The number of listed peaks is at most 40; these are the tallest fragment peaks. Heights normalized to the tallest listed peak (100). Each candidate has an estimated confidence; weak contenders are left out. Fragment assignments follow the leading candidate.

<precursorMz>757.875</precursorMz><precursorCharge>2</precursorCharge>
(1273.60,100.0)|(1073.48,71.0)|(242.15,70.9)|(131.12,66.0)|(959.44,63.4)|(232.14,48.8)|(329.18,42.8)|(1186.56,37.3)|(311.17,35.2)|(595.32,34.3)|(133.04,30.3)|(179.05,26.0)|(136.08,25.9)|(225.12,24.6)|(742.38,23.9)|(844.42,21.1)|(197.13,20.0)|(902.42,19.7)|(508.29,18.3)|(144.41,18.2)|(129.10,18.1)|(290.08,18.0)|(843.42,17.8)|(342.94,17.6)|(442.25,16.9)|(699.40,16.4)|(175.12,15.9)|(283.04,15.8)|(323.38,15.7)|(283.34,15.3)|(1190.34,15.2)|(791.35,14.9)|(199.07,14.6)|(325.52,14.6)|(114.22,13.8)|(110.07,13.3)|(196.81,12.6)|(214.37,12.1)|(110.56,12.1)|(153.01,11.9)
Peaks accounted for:
- immonium C(cam), 133.04
- immonium Y, 136.08
- y1, 175.12
- b2-17, 225.12
- y2, 232.14
- b2, 242.15
- b3-18, 311.17
- b3, 329.18
- y4, 508.29
- y5, 595.32
- y6, 742.38
- y7, 902.42
- y8, 959.44
- y9, 1073.48
- y10, 1186.56
- y11, 1273.60
Leading candidate: IQSLNGC[+57.0215]FSYIGR (confidence 0.99)
Modifications: carbamidomethylation on C7
Chemical formula: C66H103N19O20S
Monoisotopic mass: 1513.7347 Da
Matched intensity: 60%
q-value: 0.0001
Protein: Metalloendopeptidase (LOC115586110, A0A671XG76)
Protein positions: 123-135

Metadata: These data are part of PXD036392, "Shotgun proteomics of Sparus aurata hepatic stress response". Sample species: Sparus aurata. The protease here was trypsin. Instrument of acquisition: Q Exactive.